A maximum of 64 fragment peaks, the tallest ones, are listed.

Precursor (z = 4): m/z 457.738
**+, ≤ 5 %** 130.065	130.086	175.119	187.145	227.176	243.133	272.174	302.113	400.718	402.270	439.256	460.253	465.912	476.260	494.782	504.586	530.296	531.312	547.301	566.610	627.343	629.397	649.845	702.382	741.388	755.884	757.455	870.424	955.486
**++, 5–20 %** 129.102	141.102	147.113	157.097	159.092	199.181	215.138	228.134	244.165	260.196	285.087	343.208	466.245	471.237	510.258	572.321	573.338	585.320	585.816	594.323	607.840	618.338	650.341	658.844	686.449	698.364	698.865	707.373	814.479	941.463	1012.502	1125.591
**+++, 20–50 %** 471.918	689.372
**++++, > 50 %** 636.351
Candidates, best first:
1) IWDPEQAAVIRDRCR, probability 99%
Mods: none | Explained intensity: 25% | Backbone bonds with an ion: 7 of 14 | Taxon: Akkermansia muciniphila | Measured neutral mass: 1826.923 Da
Matched peaks:
| m/z | ion |
|---|---|
| 175.119 | y1 |
| 494.782 | y8++ |
| 530.296 | y9++ |
| 594.323 | y10++ |
| 658.844 | y11++ |
| 707.373 | y12++ |
| 471.918 | y12+++ |
| 510.258 | y13+++ |
| 400.718 | y6-H2O++ |
| 585.320 | y10-H2O++ |
| 585.816 | y10-NH3++ |
| 649.845 | y11-H2O++ |
| 698.364 | y12-H2O++ |
| 698.865 | y12-NH3++ |
| 755.884 | y13-H2O++ |
| 272.174 | a2 |
| 159.092 | imm(W) |
| 650.341 | y11-H2O++ isotope |
Likely also present: VGALRDEVEAAIK [z=3] - y1 147.113, b2 157.097, b3 228.134, y2 260.196, y4 402.270, y5 531.312, b7 741.388

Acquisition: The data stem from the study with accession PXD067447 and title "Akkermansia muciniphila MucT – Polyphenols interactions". The biological source of the sample is Akkermansia muciniphila ATCC BAA-835. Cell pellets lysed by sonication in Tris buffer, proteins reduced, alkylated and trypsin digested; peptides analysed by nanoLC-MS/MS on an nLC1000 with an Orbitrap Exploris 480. Experimental condition: strain: MucT (ATCC BAA-835); material: cells; medium: basal medium; treatment: vehicle control; time: 21 h. Proteolysis was carried out with trypsin. Spectra were recorded on Orbitrap Exploris 480 using HCD fragmentation.